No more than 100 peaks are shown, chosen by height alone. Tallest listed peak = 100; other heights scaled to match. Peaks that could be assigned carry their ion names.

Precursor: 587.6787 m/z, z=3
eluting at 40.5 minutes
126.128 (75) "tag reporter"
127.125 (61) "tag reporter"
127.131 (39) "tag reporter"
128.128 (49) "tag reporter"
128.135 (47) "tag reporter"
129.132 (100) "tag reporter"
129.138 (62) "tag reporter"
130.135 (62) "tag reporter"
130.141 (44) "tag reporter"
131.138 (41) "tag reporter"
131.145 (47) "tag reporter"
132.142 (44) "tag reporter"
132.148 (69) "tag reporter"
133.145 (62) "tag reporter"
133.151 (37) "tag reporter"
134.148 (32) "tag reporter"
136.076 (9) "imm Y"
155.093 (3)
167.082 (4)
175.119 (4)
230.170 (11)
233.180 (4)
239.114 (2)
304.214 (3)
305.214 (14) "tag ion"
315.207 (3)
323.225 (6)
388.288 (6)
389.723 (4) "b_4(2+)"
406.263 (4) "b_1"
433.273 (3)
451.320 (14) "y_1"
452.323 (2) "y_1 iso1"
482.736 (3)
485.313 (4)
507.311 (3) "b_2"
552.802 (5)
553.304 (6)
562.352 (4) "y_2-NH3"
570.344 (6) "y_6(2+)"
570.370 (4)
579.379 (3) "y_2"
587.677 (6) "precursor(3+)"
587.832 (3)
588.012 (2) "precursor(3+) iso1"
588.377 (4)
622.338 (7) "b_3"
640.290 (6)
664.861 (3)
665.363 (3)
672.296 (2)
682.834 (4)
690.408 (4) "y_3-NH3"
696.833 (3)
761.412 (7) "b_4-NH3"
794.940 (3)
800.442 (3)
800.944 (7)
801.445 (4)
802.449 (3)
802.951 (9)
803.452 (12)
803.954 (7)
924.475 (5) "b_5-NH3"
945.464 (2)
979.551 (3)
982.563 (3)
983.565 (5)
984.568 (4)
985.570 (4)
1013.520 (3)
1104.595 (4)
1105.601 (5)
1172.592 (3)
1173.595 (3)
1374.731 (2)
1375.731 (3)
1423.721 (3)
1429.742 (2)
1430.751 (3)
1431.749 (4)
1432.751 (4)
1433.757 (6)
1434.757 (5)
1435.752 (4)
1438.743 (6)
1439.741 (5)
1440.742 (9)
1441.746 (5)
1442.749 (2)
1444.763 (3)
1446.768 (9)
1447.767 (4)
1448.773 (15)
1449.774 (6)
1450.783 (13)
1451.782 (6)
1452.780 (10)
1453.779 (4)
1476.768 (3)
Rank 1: (tmtpro)-TTDRYIQQK(tmtpro) (0.99)
Modified residues: a TMTpro tag on the N-terminus and a TMTpro tag on K9; Chemical formula: C65[13C]14H131N17[15N]4O23; Precursor mass error: +3.7 ppm; Intensity explained: 75%; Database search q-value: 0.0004; Taxon: Mus musculus; Neutral mass: 1760.014 Da; Order taken from the database: Y5-Q7

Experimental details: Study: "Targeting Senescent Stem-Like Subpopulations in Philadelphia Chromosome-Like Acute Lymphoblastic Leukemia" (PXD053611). Sample source (organism): Mus musculus. Sample details: run type: fraction series; material: leukemia cells from xenograft; health: CRLF2-rearranged Ph-like B-cell acute lymphoblastic leukemia; treatment: ruxolitinib in vivo; extract: TiO2 phosphopeptide enrichment; mixed channels: ruxolitinib 0, 3, 7, 28, 56 days in two xenograft models; fraction: 17. Digestion of the proteins employed trypsin. Fragmentation: HCD; instrument: Q Exactive HF.